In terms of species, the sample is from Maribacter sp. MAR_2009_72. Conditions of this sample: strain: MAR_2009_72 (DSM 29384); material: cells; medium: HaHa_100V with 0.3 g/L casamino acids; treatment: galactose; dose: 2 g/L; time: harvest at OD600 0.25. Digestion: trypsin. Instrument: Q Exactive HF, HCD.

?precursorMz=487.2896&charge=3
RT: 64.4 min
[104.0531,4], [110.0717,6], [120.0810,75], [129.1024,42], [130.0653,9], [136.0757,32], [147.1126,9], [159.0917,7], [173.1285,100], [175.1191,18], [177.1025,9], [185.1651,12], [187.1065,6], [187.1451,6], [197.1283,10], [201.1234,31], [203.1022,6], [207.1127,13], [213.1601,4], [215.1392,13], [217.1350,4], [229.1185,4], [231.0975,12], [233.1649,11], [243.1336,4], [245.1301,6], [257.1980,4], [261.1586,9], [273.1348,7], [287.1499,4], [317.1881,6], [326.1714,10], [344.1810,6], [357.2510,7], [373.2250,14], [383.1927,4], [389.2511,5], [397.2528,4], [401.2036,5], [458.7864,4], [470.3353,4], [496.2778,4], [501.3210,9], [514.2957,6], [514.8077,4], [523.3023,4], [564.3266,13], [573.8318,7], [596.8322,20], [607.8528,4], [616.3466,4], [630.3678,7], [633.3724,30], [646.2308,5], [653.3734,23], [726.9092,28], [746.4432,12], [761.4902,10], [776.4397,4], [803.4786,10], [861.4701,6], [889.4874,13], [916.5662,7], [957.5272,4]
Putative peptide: SLLTELGLPFKKN [99%]
Formula: C68H114N16O19
Error: +1.6 ppm
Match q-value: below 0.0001
Residues whose order the peaks leave open: S1-L2, P9-F10, K12-N13
Matched peaks:
[104.0531,4] n/a, [110.0717,6] n/a, [120.0810,75] Imm-F, [129.1024,42] n/a, [130.0653,9] n/a, [136.0757,32] n/a, [147.1126,9] n/a, [159.0917,7] n/a, [173.1285,100] a(2), [175.1191,18] n/a, [177.1025,9] n/a, [185.1651,12] n/a, [187.1065,6] n/a, [187.1451,6] internal LT-CO, [197.1283,10] internal LT-H2O, [201.1234,31] b(2), [203.1022,6] internal TE-CO, [207.1127,13] n/a, [213.1601,4] n/a, [215.1392,13] internal LT, [217.1350,4] internal PF-CO, [229.1185,4] n/a, [231.0975,12] internal TE, [233.1649,11] n/a, [243.1336,4] internal EL, [245.1301,6] internal PF, [257.1980,4] internal KK, [261.1586,9] y(2), [273.1348,7] n/a, [287.1499,4] n/a, [317.1881,6] y(5)^2, [326.1714,10] internal LTE-H2O, [344.1810,6] internal LTE, [357.2510,7] n/a, [373.2250,14] internal PFK, [383.1927,4] n/a, [389.2511,5] y(3), [397.2528,4] n/a, [401.2036,5] internal TELG, [458.7864,4] y(8)^2, [470.3353,4] n/a, [496.2778,4] n/a, [501.3210,9] internal PFKK, [514.2957,6] y(9)-H2O^2, [514.8077,4] n/a, [523.3023,4] y(9)^2, [564.3266,13] n/a, [573.8318,7] y(10)^2, [596.8322,20] n/a, [607.8528,4] n/a, [616.3466,4] y(5)-NH3, [630.3678,7] y(11)^2, [633.3724,30] y(5), [646.2308,5] n/a, [653.3734,23] n/a, [726.9092,28] n/a, [746.4432,12] y(6), [761.4902,10] n/a, [776.4397,4] n/a, [803.4786,10] y(7), [861.4701,6] n/a, [889.4874,13] n/a, [916.5662,7] y(8), [957.5272,4] n/a